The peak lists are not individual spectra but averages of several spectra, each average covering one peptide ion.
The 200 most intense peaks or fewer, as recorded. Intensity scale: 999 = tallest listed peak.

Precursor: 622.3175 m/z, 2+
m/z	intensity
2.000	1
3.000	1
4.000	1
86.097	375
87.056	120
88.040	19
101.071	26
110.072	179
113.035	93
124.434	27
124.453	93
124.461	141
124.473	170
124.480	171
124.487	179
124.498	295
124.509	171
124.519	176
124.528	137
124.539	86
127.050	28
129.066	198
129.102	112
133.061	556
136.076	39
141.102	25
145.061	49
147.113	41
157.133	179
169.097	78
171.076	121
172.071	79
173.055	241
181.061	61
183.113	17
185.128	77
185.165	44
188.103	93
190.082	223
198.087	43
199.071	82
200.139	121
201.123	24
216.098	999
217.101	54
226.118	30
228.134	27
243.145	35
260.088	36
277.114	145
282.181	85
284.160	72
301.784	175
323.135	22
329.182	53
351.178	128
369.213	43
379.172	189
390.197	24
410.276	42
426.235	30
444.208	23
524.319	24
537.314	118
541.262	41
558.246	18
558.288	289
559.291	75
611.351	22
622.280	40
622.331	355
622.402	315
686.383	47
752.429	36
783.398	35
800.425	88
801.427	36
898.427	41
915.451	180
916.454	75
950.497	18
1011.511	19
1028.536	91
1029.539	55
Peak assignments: 133.06 y(1) +N | 190.08 y(2) +G | 277.11 y(3) +S | 390.20 y(4) +L | 558.29 y(6) +PA | 686.38 y(7) +K | 800.43 y(8) +N | 915.45 y(9) +D | 1028.54 y(10) +I | 216.10 b(2) +TN | 329.18 b(3) +I | 444.21 b(4) +D | 558.25 b(5) +N | 783.40 b(7) +KP | 172.07 y(2)-H2O | 173.06 y(2)-NH3 | 260.09 y(3)-NH3 | 541.26 y(6)-NH3 | 898.43 y(9)-NH3 | 1011.51 y(10)-NH3 | 198.09 b(2)-H2O | 199.07 b(2)-NH3 | 950.50 b(9)-NH3 | 188.10 a(2) | 127.05 internal SG-H2O | 141.10 internal PA-CO | 145.06 internal SG | 157.13 internal AL-CO | 169.10 internal PA | 183.11 internal LS-H2O | 185.13 internal AL | 200.14 internal NI-CO | 201.12 internal LS | 228.13 internal NI | 243.15 internal NK | 282.18 internal PAL | 369.21 internal PALS | 410.28 internal KPAL | 426.24 internal PALSG | 86.10 imm L/I | 87.06 imm N | 88.04 imm D | 217.10 b(2) M+1 | 559.29 y(6) M+1 | 801.43 y(8) M+1 | 916.45 y(9) M+1 | 1029.54 y(10) M+1
Best hit: TNIDNKPALSGN (confidence 0.99)
Theoretical neutral mass: 1242.6204 Da
Share of listed intensity explained: 56%
Cleavages seen: 10 of 11
Protein: Outer membrane protein assembly factor BamE (bamE, P0A937)
Position in protein: 102-113
Residues whose order the peaks leave open: T1-N2

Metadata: Sample source (organism): Escherichia coli. Fragmentation = HCD.